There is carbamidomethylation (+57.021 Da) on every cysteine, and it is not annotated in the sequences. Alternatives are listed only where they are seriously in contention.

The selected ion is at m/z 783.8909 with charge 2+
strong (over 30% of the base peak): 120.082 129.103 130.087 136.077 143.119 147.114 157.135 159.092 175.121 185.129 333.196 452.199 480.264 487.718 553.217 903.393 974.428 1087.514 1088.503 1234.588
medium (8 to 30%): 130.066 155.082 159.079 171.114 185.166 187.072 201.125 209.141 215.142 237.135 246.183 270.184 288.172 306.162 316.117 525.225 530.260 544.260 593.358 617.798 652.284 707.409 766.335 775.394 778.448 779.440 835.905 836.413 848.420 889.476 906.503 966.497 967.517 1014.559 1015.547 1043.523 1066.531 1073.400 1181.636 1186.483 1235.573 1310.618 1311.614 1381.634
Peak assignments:
* 147.114 = y(1)
* 333.196 = y(2)
* 480.264 = y(3)
* 1014.559 = y(8)
* 553.217 = b(6)
* 652.284 = b(7)
* 766.335 = b(8)
* 903.393 = b(9)
* 452.199 = b(9)^2
* 974.428 = b(10)
* 487.718 = b(10)^2
* 1087.514 = b(11)
* 544.260 = b(11)^2
* 1234.588 = b(12)
* 617.798 = b(12)^2
* 129.103 = y(1)-H2O
* 130.087 = y(1)-NH3
* 525.225 = a(6)
* 157.135 = internal AI-CO
* 185.129 = internal AI
* 209.141 = internal HV-CO
* 237.135 = internal HV
* 120.082 = imm F
* 159.092 = imm W
Candidate peptides:
#1 FN[Ammonia-loss]GGGHVNHAIFWK | leaning, 70%
#2 something unlisted | doubtful, 30%

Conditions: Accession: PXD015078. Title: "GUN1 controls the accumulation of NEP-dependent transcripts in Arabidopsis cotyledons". Species sampled: Arabidopsis thaliana. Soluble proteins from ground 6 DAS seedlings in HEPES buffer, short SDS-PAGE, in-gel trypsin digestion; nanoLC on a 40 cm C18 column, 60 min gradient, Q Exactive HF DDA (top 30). Sample conditions: strain: Col-0; genotype: wild type; material: seedlings (cotyledons); treatment: lincomycin; time: 6 days after sowing; extract: soluble protein fraction. Digestion protease: trypsin.